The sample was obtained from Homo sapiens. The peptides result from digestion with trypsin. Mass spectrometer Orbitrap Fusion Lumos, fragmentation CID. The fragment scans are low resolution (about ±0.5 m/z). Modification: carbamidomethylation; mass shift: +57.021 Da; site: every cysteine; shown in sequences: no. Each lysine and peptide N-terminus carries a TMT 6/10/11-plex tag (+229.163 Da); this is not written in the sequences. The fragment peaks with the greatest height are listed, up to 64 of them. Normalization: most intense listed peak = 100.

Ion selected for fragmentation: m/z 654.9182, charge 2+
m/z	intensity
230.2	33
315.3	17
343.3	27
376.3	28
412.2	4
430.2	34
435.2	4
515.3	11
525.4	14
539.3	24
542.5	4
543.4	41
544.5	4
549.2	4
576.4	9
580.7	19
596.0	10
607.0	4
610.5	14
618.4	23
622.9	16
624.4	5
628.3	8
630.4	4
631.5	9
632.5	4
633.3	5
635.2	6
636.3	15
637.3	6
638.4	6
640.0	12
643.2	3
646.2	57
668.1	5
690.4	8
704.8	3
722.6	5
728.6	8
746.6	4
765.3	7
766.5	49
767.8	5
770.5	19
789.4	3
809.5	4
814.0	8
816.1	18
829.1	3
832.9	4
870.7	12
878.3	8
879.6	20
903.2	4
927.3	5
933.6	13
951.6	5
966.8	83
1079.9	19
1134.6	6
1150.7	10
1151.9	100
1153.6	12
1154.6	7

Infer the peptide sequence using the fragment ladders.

Given a precursor m/z of 654.9182 and a charge of 2+, the neutral mass equals 1307.822 Da.

From the C-terminus, the y series, with water plus one proton (19.018) as its origin:
y1 376.3: +357.3 = K(+229.16)
y2 539.3: +163.0 = Y
y4 766.5: +227.2 = a gap that may be A + R, or L/I + N, or Q + V (this step gives no order)
y5 879.6: +113.1 = L/I
y6 966.8: +87.2 = S
From the last y ion to the whole peptide (MH+): 342.0 = L/I with the terminal +229.16

In the b series, reading runs from the N-terminus and begins at a proton (1.007):
b1 343.3: +342.3 = L/I with the terminal +229.16
b2 430.2: +86.9 = S
b3 543.4: +113.2 = L/I
b5 770.5: +227.1 = a gap that may be A + R, or L/I + N, or Q + V (this step gives no order)
b6 933.6: +163.1 = Y
End of the b ladder to MH+ - H2O: 357.2 = K(+229.16)

So far the sequence reads LSL{227.1}YK, with masses in place of the unread parts. I and L are not distinguished.

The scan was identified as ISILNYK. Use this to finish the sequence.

227.1 = LN (calculated 227.127)
Calculated mass 1307.822 Da; observed 1307.822 Da.

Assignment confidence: probable
Identified fragments: {"y_1": 376.3, "y_2": 539.3, "y_4": 766.5, "y_5": 879.6, "y_6": 966.8, "b_1": 343.3, "b_2": 430.2, "b_3": 543.4, "b_5": 770.5, "b_6": 933.6, "y_3-NH3": 636.3, "b_2-H2O": 412.2, "b_3-H2O": 525.4, "a_1": 315.3, "a_3": 515.3, "precursor-H2O 2+": 646.2, "b_3 13C": 544.5, "y_3-NH3 13C": 637.3}